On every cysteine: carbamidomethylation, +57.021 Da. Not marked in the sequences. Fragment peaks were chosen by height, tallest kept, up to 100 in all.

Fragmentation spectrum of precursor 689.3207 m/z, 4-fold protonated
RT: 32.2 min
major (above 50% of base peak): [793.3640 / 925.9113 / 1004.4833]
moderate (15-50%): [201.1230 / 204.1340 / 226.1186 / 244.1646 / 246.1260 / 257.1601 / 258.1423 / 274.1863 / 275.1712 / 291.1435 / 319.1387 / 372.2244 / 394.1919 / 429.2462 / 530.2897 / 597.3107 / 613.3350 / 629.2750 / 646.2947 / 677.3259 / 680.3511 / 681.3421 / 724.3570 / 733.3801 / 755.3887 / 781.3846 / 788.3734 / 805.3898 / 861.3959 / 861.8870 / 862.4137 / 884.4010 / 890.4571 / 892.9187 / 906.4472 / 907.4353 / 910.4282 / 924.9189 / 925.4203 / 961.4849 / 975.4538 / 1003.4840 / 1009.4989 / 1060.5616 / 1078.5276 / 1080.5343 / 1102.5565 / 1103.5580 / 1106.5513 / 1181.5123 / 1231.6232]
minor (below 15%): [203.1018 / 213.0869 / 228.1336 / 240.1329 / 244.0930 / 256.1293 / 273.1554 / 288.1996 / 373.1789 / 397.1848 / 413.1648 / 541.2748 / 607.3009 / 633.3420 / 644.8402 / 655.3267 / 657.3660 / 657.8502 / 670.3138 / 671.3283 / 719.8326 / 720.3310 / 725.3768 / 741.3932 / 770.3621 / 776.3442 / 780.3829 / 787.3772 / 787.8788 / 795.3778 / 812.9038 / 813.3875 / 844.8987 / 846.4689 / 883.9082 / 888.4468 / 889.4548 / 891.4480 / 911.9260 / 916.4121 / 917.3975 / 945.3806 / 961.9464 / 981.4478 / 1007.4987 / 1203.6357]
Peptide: KGVCSNFLCDTRPGEEVQM[+15.9949]TGPAGK - very strong
PTMs: oxidation on M19
Molecular formula: C113H184N34O40S3
Monoisotopic mass: 2753.2571 Da
Backbone bonds with an ion: 15 of 24
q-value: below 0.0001
Precursor neutral mass: 2753.254 Da
Residues whose order the peaks leave open: K1-N6, T11-R12, P13-E15, G24-K25
Fragment ions:
* 204.13 = y2
* 226.12 = internal GPA
* 256.13 = internal TGP
* 257.16 = y3-H2O
* 258.14 = y3-NH3
* 275.17 = y3
* 372.22 = y4
* 394.19 = y8-H2O++
* 397.18 = b7++
* 413.16 = internal PGEE
* 429.25 = y5
* 530.29 = y6
* 629.28 = b6-NH3
* 646.29 = b6
* 677.33 = y7
* 719.83 = b12++
* 720.33 = b12++ isotope
* 741.39 = y8-CH4SO
* 755.39 = y15-CH4SO++
* 776.34 = b7-NH3
* 787.38 = y15++
* 787.88 = b14-H2O++
* 788.37 = y8-NH3
* 793.36 = b7
* 805.39 = y8
* 812.90 = y16-CH4SO++
* 844.90 = y16++
* 861.40 = b15++
* 888.45 = b8-H2O
* 892.92 = y17-CH4SO++
* 906.45 = b8
* 916.41 = y17-NH3++
* 917.40 = b16-NH3++
* 924.92 = y17++
* 925.42 = y17++ isotope
* 925.91 = b16++
* 975.45 = b17++
* 981.45 = y18++
* 1181.51 = b10

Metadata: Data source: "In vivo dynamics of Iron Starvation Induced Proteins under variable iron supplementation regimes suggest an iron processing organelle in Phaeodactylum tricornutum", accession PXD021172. Organism: Phaeodactylum tricornutum. The sample: material: cells. Enzymatic digestion was performed using trypsin. The experiment used Q Exactive Plus as its mass spectrometer.